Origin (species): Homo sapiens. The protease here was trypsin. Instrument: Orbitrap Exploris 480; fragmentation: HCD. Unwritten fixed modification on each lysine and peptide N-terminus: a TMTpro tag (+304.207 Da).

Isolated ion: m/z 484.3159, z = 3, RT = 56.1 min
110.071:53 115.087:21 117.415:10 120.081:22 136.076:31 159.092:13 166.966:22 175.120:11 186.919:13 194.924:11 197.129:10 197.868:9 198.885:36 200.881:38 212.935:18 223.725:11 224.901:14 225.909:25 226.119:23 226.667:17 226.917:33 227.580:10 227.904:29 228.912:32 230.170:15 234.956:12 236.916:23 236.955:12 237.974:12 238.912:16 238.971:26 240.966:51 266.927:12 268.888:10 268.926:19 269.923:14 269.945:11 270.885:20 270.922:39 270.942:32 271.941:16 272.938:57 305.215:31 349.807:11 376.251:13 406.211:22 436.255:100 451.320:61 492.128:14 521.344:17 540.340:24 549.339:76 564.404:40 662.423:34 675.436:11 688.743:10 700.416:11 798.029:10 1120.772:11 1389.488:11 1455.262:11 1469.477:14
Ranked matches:
#1 MLIPQLK (95%)
Modifications: only the fixed ones | Calculated mass: 1449.9238 Da | Explained intensity: 26% | Backbone bonds with an ion: 5 of 6 | From protein: Mediator of RNA polymerase II transcription subunit 29 (MED29, Q9NX70) | Neutral mass: 1449.926 Da | Order not shown by the fragments: P4-Q5
Fragment ions:
b1: 436.255
b2: 549.339
y1: 451.320
y2: 564.404
b3: 662.423
intact tag: 305.215
a2: 521.344
y3-NH3: 675.436